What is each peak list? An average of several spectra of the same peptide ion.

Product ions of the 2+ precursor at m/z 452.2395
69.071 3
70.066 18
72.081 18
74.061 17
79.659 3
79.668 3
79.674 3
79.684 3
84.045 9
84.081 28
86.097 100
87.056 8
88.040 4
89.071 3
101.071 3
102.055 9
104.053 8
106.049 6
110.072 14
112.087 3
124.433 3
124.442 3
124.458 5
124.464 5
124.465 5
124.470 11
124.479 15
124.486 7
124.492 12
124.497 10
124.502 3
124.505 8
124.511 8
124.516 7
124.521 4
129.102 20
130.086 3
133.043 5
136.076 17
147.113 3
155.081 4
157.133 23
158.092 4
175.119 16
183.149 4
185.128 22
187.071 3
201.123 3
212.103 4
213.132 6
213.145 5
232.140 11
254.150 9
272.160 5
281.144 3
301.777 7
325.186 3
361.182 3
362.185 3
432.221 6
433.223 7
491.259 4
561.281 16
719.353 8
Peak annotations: 70.066 imm P; 86.097 imm L/I; 104.053 imm M; 112.087 imm R-NH3; 157.133 a2; 158.092 y1-NH3; 175.119 y1; 185.128 b2; 254.150 b3-H2O; 272.160 b3; 281.144 y5 2+; 325.186 b4-H2O; 561.281 y5; 719.353 y7
Top candidate: IASAPAMSR (99%)
Formula: C37H66N12O12S
Monoisotopic mass: 902.4644 Da
Protein: Nicotinate-nucleotide--dimethylbenzimidazole phosphoribosyltransferase (cobT, P36562)
Location: 138-146
Order not shown by the fragments: I1-A2, P5-S8

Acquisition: Sampled organism(s): Escherichia coli. Peptide fragmentation: HCD.